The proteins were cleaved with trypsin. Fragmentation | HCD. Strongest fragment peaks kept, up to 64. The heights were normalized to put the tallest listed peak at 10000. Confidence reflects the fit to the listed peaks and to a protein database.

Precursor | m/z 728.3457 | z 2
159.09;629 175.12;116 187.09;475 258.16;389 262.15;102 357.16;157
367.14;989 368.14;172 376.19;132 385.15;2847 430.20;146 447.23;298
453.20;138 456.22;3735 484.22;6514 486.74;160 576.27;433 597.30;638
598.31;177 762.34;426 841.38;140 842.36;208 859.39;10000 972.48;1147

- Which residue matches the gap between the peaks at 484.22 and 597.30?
  Observed 113.08, residue mass 113.08, matched to leucine or isoleucine (L/I).

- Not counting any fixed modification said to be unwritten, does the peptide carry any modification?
  Yes, namely cyclisation to pyroglutamate on the N-terminus.

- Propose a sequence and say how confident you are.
  (pyro)-QSWVLPGEEANSR [0.99]

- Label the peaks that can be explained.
  175.12 -> y1 +R, 262.15 -> y2 +S, 376.19 -> y3 +N, 447.23 -> y4 +A, 576.27 -> y5 +E, 762.34 -> y7 +GE, 859.39 -> y8 +P, 430.20 -> y8++, 972.48 -> y9 +L, 486.74 -> y9++, 385.15 -> b3 +(pyro)-QSW, 484.22 -> b4 +V, 597.30 -> b5 +L, 841.38 -> y8-H2O, 842.36 -> y8-NH3, 367.14 -> b3-H2O, 357.16 -> a3, 456.22 -> a4, 159.09 -> W immonium